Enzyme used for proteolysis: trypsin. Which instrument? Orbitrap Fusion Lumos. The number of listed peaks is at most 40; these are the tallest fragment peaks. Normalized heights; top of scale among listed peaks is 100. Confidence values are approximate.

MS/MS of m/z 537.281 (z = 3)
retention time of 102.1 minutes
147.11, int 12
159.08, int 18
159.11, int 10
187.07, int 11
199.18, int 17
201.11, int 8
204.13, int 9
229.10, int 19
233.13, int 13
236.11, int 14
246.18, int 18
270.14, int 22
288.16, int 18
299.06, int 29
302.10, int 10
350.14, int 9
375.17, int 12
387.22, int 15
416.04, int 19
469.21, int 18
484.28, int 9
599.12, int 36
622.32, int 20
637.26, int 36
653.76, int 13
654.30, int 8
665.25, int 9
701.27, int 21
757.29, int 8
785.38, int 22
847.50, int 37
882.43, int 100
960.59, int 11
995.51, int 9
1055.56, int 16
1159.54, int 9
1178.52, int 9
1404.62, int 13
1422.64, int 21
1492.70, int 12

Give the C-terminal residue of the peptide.
Lysine, written K.

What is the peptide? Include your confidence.
SSLVPMLPYNFDVK
Confidence: firm

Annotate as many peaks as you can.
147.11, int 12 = y1
159.08, int 18 = unknown
159.11, int 10 = unknown
187.07, int 11 = unknown
199.18, int 17 = unknown
201.11, int 8 = unknown
204.13, int 9 = unknown
229.10, int 19 = unknown
233.13, int 13 = unknown
236.11, int 14 = unknown
246.18, int 18 = y2
270.14, int 22 = b3-H2O
288.16, int 18 = b3
299.06, int 29 = unknown
302.10, int 10 = unknown
350.14, int 9 = unknown
375.17, int 12 = int(PYN)
387.22, int 15 = b4
416.04, int 19 = unknown
469.21, int 18 = unknown
484.28, int 9 = b5
599.12, int 36 = unknown
622.32, int 20 = y5
637.26, int 36 = int(PYNFD)
653.76, int 13 = unknown
654.30, int 8 = unknown
665.25, int 9 = unknown
701.27, int 21 = unknown
757.29, int 8 = unknown
785.38, int 22 = y6
847.50, int 37 = unknown
882.43, int 100 = y7
960.59, int 11 = unknown
995.51, int 9 = y8
1055.56, int 16 = unknown
1159.54, int 9 = unknown
1178.52, int 9 = unknown
1404.62, int 13 = unknown
1422.64, int 21 = unknown
1492.70, int 12 = unknown

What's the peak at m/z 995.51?
m/z 995.51: y8, the last 8 residues (LPYNFDVK), charge 1+.

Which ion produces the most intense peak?
mz=882.43; ion=y7; description=the last 7 residues (PYNFDVK), charge 1+

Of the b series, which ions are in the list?
b3, b4 and b5.

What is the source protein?
Uncharacterized protein (g.21489, A0A1B6GVQ4, Cuerna arida), residues 32 to 45.